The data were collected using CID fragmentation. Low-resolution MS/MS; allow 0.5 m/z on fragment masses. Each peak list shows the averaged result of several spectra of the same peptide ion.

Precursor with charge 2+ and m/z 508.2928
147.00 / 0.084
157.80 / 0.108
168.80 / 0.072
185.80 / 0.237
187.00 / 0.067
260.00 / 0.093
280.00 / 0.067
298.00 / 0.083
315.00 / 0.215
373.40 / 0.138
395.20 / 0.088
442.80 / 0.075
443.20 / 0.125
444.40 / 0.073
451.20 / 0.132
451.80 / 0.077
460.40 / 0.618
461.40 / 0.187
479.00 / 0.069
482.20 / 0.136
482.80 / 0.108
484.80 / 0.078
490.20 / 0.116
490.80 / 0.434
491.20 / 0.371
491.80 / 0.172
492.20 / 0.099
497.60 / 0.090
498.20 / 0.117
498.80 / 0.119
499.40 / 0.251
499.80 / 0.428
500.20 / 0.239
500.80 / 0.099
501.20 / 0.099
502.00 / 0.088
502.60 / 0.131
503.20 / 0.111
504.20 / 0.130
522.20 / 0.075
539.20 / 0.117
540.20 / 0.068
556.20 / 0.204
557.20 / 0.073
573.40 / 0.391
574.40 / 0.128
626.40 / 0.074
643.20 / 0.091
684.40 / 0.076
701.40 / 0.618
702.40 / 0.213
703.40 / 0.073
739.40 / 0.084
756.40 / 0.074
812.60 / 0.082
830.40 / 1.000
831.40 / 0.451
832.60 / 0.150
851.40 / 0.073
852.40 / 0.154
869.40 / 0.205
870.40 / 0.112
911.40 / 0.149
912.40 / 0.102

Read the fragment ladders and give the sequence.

The precursor ion (m/z 508.2928, charge 2+) has a neutral mass of 1014.571 Da.

Take water plus a proton (19.018) as the start and read the y series from the C-terminus:
y1 147.00: +127.98 = K/Q
y2 260.00: +113.00 = L/I
y3 373.40: +113.40 = L/I
y4 460.40: +87.00 = S
y5 573.40: +113.00 = L/I
y6 701.40: +128.00 = K/Q
y7 830.40: +129.00 = E
From the final y ion to the full peptide (MH+): 185.18 = possibly A + N, or G + K/Q (order not shown)

b-ion ladder, read starting at the N-terminus, from a single proton (1.007):
b ion 315.00: +313.99 = possibly K/Q + W (order not shown)
b ion 443.20: +128.20 = K/Q
b ion 556.20: +113.00 = L/I
b ion 643.20: +87.00 = S
b ion 756.40: +113.20 = L/I
b ion 869.40: +113.00 = L/I
Delta (MH+ - H2O - last b): 128.17 = K/Q

From these steps alone: (185.18 Da)E(K/Q)LSLL(K/Q). L stands for leucine or isoleucine, which have the same mass.

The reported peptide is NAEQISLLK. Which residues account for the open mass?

185.18 = NA (calculated 185.080)
Calculated mass 1014.571 Da; observed 1014.571 Da.

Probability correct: 0.99
Matched peaks: y1 = 147.00, b2-NH3 = 168.80, y2 = 260.00, b3-NH3 = 298.00, b3 = 315.00, y3 = 373.40, b4 = 443.20, y8++ = 451.20, y4 = 460.40, y4 isotope = 461.40, p-H2O++ = 499.40, b5-NH3 = 539.20, b5 = 556.20, b5 isotope = 557.20, y5 = 573.40, y5 isotope = 574.40, b6-NH3 = 626.40, b6 = 643.20, y6-NH3 = 684.40, y6 = 701.40, y6 isotope = 702.40, b7 = 756.40, y7 = 830.40, y7 isotope = 831.40, b8-H2O = 851.40, b8-NH3 = 852.40, b8 = 869.40, b8 isotope = 870.40